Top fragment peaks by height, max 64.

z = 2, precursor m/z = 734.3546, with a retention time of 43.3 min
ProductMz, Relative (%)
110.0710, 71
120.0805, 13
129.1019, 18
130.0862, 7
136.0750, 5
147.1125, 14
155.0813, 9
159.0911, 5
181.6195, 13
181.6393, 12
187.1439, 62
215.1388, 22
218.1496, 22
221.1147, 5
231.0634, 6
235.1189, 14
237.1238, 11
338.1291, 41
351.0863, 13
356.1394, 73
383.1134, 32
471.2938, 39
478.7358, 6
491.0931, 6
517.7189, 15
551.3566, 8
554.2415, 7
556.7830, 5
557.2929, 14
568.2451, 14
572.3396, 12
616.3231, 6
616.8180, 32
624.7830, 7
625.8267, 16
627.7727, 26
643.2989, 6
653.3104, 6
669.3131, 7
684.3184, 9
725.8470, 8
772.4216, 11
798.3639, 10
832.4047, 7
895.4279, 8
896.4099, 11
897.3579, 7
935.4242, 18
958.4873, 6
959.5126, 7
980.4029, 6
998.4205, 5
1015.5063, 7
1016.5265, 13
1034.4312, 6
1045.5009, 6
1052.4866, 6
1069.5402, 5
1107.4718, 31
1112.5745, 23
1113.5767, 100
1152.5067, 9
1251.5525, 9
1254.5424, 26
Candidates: {"SMHPGWAETPGVAK": 0.99}
Modifications: none
Molecular formula: C65H98N18O19S
Monoisotopic mass: 1466.6976 Da
Precursor error: -2.0 ppm
Bonds covered: 8 of 13
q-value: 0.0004
Observed mass: 1466.695 Da
Matched peaks:
ion	m/z
immonium H	110.07
y(1)-H2O	129.10
y(1)-NH3	130.09
y(1)	147.11
immonium W	159.09
y(2)	218.15
b(3)-H2O	338.13
b(3)	356.14
y(5)	471.29
y(11)^2+	556.78
y(6)	572.34
y(12)-H2O^2+	616.32
y(12)-NH3^2+	616.82
precursor-NH3^2+	725.85
y(8)	772.42
y(9)	958.49
y(10)	1015.51
y(11)	1112.57

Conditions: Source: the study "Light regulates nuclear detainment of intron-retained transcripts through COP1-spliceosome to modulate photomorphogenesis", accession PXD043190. Sample origin: Arabidopsis thaliana. Experimental condition: genotype: DCS2 overexpression (YFP tag); treatment: immunoprecipitation bait DCS2 (YFP tag). The digest was prepared with trypsin. For these measurements the instrument was Orbitrap Fusion and fragmentation was done by HCD.